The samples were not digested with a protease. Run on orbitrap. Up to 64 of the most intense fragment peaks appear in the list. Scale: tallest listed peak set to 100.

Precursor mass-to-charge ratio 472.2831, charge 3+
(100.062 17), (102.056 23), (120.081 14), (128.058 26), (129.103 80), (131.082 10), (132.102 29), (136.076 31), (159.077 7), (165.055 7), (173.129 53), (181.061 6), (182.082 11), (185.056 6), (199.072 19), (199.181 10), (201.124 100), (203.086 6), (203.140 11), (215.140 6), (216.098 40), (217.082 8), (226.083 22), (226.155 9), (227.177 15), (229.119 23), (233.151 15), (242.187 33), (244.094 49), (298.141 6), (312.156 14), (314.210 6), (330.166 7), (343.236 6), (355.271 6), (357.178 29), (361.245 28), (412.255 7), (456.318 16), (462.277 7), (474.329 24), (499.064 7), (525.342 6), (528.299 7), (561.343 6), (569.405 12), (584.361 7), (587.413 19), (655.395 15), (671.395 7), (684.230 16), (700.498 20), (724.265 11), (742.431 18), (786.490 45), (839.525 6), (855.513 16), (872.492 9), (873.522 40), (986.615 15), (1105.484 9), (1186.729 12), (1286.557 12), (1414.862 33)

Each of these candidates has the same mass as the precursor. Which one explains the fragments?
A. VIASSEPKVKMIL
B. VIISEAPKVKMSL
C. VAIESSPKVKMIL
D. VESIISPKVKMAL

D
How many b and y ions does each candidate match? 1 for A, 2 for B, 1 for C and 9 for D.

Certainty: very strong
Ions assigned: 102.056 -> immonium E, 132.102 -> y1, 201.124 -> a2, 203.140 -> y2, 229.119 -> b2, 298.141 -> b3-18, 312.156 -> ESI-18 internal, 314.210 -> SII internal, 330.166 -> ESI internal, 412.255 -> SPKV internal, 462.277 -> y4, 561.343 -> y5, 584.361 -> PKVKM internal, 655.395 -> PKVKMA internal, 786.490 -> y7, 855.513 -> y8-18, 873.522 -> y8, 986.615 -> y9, 1186.729 -> y11